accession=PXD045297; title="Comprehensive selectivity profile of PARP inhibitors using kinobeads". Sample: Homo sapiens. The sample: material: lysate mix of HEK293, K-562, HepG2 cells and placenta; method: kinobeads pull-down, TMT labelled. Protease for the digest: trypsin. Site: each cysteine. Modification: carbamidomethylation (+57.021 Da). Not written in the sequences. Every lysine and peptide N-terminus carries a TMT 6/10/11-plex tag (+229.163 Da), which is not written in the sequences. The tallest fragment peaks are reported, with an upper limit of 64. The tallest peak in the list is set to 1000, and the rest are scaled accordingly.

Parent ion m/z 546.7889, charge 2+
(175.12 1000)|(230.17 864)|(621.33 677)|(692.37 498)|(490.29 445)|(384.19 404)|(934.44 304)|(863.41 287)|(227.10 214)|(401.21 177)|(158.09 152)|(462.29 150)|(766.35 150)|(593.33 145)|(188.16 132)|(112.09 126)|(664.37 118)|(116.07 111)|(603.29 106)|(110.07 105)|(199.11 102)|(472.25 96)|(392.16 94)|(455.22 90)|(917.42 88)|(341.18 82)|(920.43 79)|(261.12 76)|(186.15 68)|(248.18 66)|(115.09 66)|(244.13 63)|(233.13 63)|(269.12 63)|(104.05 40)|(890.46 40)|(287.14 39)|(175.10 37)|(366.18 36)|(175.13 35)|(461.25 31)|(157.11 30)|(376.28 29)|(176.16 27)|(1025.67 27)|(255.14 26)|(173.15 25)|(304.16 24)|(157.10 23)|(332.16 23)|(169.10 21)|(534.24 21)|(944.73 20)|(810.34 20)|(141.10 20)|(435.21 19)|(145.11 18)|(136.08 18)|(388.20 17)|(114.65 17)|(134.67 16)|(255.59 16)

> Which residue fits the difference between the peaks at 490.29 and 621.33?
Delta = 131.04; match: methionine (M) (residue mass 131.04).

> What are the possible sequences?
- PYMAPER (99%)

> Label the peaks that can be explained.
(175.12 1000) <y1>|(230.17 864) <intact tag>|(621.33 677) <b3>|(692.37 498) <b4>|(490.29 445) <b2>|(384.19 404) <y3-NH3>|(934.44 304) <?>|(863.41 287) <?>|(227.10 214) <int. PE>|(401.21 177) <y3>|(158.09 152) <y1-NH3>|(462.29 150) <a2>|(766.35 150) <y6>|(593.33 145) <a3>|(188.16 132) <?>|(112.09 126) <immonium R-NH3>|(664.37 118) <?>|(116.07 111) <?>|(603.29 106) <y5>|(110.07 105) <?>|(199.11 102) <int. PE-CO>|(472.25 96) <y4>|(392.16 94) <?>|(455.22 90) <y4-NH3>|(917.42 88) <?>|(341.18 82) <?>|(920.43 79) <?>|(261.12 76) <?>|(186.15 68) <?>|(248.18 66) <?>|(115.09 66) <?>|(244.13 63) <?>|(233.13 63) <?>|(269.12 63) <?>|(104.05 40) <immonium M>|(890.46 40) <?>|(287.14 39) <y2-NH3>|(175.10 37) <?>|(366.18 36) <?>|(175.13 35) <?>|(461.25 31) <?>|(157.11 30) <y1-H2O>|(376.28 29) <?>|(176.16 27) <?>|(1025.67 27) <?>|(255.14 26) <?>|(173.15 25) <?>|(304.16 24) <y2>|(157.10 23) <?>|(332.16 23) <?>|(169.10 21) <int. AP>|(534.24 21) <?>|(944.73 20) <?>|(810.34 20) <?>|(141.10 20) <int. AP-CO>|(435.21 19) <?>|(145.11 18) <?>|(136.08 18) <immonium Y>|(388.20 17) <?>|(114.65 17) <?>|(134.67 16) <?>|(255.59 16) <?>